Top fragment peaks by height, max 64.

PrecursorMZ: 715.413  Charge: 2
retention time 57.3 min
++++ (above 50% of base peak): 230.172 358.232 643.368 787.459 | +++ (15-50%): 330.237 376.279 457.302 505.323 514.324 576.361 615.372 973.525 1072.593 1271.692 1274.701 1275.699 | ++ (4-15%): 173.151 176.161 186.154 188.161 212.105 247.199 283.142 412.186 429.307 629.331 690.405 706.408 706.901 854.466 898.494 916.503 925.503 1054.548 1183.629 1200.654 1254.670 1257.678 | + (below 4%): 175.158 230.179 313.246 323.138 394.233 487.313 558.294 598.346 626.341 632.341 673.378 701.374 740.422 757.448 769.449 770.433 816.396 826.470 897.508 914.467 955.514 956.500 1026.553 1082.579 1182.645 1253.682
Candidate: [+229.1629]-QVGEPNAEK[+229.1629] [0.99]
Modifications: a TMT 6/10/11-plex tag on the N-terminus and a TMT 6/10/11-plex tag on K9
Calculated monoisotopic mass: 1428.7978 Da
Cleavages seen: 8 of 8
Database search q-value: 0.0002
Organism: Desulfitobacterium hafniense
Order taken from the database: none
Fragment assignments:
- 212.105: internal-PN
- 230.172: cleaved tag
- 283.142: internal-PNA
- 330.237: a1
- 358.232: b1
- 376.279: y1
- 394.233: y5++
- 412.186: internal-EPNA
- 429.307: a2
- 457.302: b2
- 487.313: y2-H2O
- 505.323: y2
- 514.324: b3
- 576.361: y3
- 615.372: a4
- 626.341: b4-NH3
- 643.368: b4
- 673.378: y4-NH3
- 690.405: y4
- 706.408: precursor-H2O++
- 706.901: precursor-NH3++
- 740.422: b5
- 769.449: y5-H2O
- 770.433: y5-NH3
- 787.459: y5
- 826.470: a6
- 854.466: b6
- 897.508: a7
- 898.494: y6-H2O
- 916.503: y6
- 925.503: b7
- 955.514: y7-H2O
- 956.500: y7-NH3
- 973.525: y7
- 1026.553: a8
- 1054.548: b8
- 1072.593: y8

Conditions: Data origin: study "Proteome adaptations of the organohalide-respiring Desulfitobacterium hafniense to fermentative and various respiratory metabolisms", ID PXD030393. The sample comes from Desulfitobacterium hafniense DCB-2. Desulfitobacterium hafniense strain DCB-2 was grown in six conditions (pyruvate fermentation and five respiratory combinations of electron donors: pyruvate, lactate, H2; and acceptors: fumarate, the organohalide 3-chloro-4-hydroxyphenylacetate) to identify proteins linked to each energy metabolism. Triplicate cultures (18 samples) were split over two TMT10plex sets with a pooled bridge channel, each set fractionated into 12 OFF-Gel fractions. Sample details: strain: DCB-2; material: cells; extract: OFF-Gel peptide fraction; fraction: 02. Protein digestion was performed with trypsin. MS2 spectra: HCD, acquired on Orbitrap Fusion Lumos.